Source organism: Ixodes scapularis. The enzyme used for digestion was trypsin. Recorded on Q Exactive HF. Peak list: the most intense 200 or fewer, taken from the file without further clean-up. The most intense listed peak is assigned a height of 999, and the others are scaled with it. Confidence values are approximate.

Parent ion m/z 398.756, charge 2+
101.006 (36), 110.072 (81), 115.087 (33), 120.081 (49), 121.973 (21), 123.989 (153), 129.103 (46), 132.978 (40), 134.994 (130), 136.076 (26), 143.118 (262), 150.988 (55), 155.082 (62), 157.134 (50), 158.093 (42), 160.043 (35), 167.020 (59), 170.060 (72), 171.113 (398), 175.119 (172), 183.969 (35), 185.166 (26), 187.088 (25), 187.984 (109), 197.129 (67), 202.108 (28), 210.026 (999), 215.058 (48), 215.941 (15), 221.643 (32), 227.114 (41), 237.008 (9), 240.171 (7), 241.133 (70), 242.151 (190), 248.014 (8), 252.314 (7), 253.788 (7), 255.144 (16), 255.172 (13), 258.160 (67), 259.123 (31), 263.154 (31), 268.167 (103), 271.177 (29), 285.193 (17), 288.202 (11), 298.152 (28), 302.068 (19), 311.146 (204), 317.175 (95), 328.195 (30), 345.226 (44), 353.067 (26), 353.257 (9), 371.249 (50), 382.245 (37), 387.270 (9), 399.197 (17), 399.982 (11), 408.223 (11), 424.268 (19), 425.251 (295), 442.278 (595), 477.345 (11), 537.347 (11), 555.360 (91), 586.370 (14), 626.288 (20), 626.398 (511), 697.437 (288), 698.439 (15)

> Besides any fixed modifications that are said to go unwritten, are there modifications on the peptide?
None.

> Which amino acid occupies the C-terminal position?
Arginine, written R.

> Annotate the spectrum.
y1	175.119
y2	288.202
y3	345.226
y4	442.278
y4^2	221.643
y5	555.360
y6	626.398
y7	697.437
b2	171.113
b3	242.151
y1-17	158.093
y2-17	271.177
y3-17	328.195
y4-18	424.268
y4-17	425.251
a2	143.118
internal PG	155.082
internal LPG	268.167
y7+i	698.439

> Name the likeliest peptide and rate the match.
VAALPGLR
P(correct): 99%